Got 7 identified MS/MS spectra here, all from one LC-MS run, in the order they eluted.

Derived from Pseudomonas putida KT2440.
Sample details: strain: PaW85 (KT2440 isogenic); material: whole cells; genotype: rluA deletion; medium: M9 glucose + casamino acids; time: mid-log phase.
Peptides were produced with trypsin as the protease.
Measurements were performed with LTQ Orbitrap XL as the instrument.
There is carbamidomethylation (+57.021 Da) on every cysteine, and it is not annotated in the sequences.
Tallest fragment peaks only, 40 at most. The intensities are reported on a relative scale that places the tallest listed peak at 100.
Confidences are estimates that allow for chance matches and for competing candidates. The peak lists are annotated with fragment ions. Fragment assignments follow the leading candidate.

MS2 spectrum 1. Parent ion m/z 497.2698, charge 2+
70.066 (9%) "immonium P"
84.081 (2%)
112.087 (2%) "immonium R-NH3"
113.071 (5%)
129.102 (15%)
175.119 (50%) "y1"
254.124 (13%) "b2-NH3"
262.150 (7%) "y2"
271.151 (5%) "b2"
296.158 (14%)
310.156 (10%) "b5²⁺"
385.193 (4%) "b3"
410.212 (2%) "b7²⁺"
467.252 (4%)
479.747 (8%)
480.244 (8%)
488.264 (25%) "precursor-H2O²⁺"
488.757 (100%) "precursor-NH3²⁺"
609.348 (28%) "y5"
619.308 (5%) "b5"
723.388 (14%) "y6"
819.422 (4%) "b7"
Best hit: NRNPHLSR
How sure: 99%
Calculated monoisotopic mass: 992.5264 Da
Cleavages seen: 5 of 7
Organism: Pseudomonas putida

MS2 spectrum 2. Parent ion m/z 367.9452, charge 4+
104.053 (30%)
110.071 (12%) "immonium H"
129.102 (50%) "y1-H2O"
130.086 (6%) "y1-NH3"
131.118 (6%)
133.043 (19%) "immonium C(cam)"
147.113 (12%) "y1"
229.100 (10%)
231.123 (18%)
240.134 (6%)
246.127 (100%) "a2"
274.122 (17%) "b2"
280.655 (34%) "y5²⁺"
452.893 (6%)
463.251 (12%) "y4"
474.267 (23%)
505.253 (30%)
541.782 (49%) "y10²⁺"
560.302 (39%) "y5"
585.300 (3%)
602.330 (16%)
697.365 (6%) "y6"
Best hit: ICLGAEKHPTSQK
How sure: 99%
Calculated monoisotopic mass: 1467.7504 Da
Cleavages seen: 6 of 12
Organism: Pseudomonas putida

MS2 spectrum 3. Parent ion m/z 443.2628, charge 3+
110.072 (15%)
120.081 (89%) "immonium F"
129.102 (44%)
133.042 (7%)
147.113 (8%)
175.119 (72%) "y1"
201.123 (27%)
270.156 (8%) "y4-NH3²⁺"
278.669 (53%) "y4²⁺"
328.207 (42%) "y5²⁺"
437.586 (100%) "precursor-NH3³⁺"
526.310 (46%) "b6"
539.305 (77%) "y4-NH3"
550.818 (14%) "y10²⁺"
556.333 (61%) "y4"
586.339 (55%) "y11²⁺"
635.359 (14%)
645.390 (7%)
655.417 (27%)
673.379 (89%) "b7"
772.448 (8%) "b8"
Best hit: RAALGGFVPQRR
How sure: 99%
Calculated monoisotopic mass: 1326.7633 Da
Cleavages seen: 6 of 11
Organism: Pseudomonas putida

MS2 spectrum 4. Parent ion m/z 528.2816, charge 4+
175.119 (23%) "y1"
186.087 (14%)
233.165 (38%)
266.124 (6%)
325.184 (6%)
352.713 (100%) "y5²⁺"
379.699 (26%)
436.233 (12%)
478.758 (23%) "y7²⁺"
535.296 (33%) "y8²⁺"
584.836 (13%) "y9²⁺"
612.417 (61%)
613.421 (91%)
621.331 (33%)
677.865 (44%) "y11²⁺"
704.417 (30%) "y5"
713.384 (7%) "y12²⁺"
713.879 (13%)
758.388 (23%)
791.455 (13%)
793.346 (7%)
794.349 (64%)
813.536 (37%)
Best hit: IKDAQEAGEVIHDPLYRR
How sure: 90%
Calculated monoisotopic mass: 2109.0967 Da
Cleavages seen: 7 of 17
Organism: Pseudomonas putida

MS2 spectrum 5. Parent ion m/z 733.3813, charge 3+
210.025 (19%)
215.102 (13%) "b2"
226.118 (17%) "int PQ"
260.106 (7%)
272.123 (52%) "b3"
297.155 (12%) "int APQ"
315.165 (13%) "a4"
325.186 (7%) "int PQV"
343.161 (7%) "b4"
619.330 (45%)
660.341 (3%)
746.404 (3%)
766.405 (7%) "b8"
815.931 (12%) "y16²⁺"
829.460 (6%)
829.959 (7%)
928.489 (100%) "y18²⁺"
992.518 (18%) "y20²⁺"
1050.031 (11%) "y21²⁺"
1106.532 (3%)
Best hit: VDGAPQVVAEGVSKEAAEDAKK
How sure: 90%
Calculated monoisotopic mass: 2197.1226 Da
Cleavages seen: 6 of 21
Organism: Pseudomonas putida

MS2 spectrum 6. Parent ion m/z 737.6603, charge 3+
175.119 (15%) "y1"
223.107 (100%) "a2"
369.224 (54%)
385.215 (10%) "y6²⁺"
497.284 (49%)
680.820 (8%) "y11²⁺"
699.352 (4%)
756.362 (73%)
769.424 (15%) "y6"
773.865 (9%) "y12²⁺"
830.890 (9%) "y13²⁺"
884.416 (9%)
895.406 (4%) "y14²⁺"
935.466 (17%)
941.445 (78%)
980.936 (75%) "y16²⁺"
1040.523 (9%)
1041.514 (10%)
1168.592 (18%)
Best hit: SYGNENWEFEADGLMHRR
How sure: 90%
Calculated monoisotopic mass: 2209.9599 Da
Cleavages seen: 7 of 17
Organism: Pseudomonas putida
Likely interfering peptide: IKDLGMGAFYAVGQGSDQPPR/3 at m/z 736.36, with y3 369.224, y4 497.284, y7 756.362, y8 884.416, y9 941.445

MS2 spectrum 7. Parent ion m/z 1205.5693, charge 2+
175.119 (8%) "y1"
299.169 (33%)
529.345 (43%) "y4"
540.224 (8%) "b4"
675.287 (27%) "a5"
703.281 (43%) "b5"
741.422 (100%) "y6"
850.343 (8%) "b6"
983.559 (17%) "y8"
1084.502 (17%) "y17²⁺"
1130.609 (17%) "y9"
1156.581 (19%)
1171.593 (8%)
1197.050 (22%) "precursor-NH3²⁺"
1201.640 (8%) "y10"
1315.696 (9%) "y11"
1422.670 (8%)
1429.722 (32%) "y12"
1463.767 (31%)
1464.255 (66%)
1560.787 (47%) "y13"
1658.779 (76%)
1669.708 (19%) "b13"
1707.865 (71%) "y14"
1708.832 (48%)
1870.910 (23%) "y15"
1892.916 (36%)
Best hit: IECHYFMNNAFLEPDQLIR
How sure: 99%
Calculated monoisotopic mass: 2409.1246 Da
Cleavages seen: 12 of 18
Organism: Pseudomonas putida